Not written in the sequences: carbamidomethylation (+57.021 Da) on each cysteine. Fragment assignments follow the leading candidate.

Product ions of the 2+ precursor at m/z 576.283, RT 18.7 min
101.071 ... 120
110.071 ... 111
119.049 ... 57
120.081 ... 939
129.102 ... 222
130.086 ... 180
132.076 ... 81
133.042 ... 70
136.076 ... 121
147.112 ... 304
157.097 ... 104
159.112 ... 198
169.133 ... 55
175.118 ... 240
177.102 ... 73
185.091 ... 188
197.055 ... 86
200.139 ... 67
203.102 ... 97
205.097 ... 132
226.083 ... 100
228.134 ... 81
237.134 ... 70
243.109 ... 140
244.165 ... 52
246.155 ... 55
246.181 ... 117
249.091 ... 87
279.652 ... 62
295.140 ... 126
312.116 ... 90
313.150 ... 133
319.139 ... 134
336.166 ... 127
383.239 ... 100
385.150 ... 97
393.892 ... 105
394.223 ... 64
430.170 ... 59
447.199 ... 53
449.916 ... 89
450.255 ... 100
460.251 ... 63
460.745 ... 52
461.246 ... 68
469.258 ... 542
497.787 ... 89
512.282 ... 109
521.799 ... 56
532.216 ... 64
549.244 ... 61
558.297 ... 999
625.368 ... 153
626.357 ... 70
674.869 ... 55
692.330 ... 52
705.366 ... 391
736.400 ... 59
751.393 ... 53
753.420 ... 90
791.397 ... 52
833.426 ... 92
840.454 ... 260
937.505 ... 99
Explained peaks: [(175.118, "y1"), (246.155, "y2"), (461.246, "y4"), (558.297, "y5"), (279.652, "y5^2"), (705.366, "y6"), (833.426, "y7"), (205.097, "b2"), (319.139, "b3"), (447.199, "b4"), (430.170, "b4-17"), (177.102, "a2"), (295.140, "internal PNT-18"), (313.150, "internal PNT"), (101.071, "Imm-Q"), (120.081, "Imm-F")]
Best candidate: FGNQFPNTAR - 0.99
Mods: none
Elemental formula: C51H74N16O15
Calculated mass: 1150.5520 Da
Intensity explained: 41%
Protein match: Glutaminyl-peptide cyclotransferase (LOC106610795, A0A1S3SNE3)
Location: 284-293
Species: Salmo salar
Precursor neutral mass: 1150.551 Da
Order taken from the database: F1-G2, N7-T8

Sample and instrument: The sample under study is from Salmo salar. Conditions of this sample: material: blood serum. Protease used: trypsin. Fragmentation by HCD; spectra measured on Q Exactive.